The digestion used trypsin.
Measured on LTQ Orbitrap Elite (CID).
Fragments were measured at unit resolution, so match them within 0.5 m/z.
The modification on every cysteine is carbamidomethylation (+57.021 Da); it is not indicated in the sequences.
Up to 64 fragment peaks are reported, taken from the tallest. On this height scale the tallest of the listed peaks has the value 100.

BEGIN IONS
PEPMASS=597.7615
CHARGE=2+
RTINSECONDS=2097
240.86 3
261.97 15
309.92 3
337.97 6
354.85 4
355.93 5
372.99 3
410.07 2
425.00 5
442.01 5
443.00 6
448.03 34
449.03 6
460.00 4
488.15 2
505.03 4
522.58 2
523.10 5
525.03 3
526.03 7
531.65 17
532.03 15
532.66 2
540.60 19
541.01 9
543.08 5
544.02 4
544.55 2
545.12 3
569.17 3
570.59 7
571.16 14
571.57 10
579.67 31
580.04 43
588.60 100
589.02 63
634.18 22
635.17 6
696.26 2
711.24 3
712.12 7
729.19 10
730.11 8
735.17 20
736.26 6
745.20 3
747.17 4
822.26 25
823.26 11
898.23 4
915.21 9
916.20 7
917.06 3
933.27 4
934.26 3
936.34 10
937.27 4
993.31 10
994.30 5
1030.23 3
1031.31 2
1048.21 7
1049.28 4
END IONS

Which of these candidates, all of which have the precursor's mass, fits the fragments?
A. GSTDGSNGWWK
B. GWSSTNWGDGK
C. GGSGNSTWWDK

C, that is, GGSGNSTWWDK. Looking at matched b and y ions, we get 4 for A, 2 for B and 14 for C.

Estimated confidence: almost certain, 99%
Marked peaks:
261.97: y2+
448.03: y3+
634.18: y4+
735.17: y5+
822.26: y6+
936.34: y7+
993.31: y8+
540.60: y9++
569.17: y10++
372.99: b5+
460.00: b6+
747.17: b8+
933.27: b9+
1048.21: b10+
531.65: y9-H2O++
355.93: b5-NH3+
442.01: b6-H2O+
443.00: b6-NH3+
543.08: b7-H2O+
729.19: b8-H2O+
915.21: b9-H2O+
1030.23: b10-H2O+
588.60: precursor-H2O++
449.03: y3+ isotope
635.17: y4+ isotope
736.26: y5+ isotope
823.26: y6+ isotope
934.26: b9+ isotope
937.27: y7+ isotope
994.30: y8+ isotope
1049.28: b10+ isotope